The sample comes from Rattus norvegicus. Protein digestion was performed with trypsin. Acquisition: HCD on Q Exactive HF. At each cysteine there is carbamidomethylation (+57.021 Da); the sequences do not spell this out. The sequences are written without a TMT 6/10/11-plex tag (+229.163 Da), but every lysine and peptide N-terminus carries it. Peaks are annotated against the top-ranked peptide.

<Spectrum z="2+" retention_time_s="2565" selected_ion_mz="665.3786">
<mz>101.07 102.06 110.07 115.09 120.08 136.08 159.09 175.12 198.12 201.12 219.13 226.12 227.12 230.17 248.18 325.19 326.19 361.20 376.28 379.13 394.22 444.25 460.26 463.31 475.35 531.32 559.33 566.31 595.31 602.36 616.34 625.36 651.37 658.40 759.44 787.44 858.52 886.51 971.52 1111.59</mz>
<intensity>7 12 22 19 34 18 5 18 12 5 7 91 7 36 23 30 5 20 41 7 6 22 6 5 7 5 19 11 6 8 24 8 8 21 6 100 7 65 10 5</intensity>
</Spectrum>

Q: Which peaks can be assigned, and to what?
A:
787.44: b5
886.51: b6
230.17: cleaved tag
325.19: internal VPQ
444.25: y4
658.40: b4
559.33: b3
102.06: y1-H2O
219.13: y2
858.52: a6
101.07: immonium Q
759.44: a5
460.26: b2
201.12: y2-H2O

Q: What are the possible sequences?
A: ETVVEVPQVT (0.99)

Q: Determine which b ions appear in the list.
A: b2, b3, b4, b5 and b6.

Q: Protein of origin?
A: Transitional endoplasmic reticulum ATPase (Vcp, P46462), residues 466 to 475.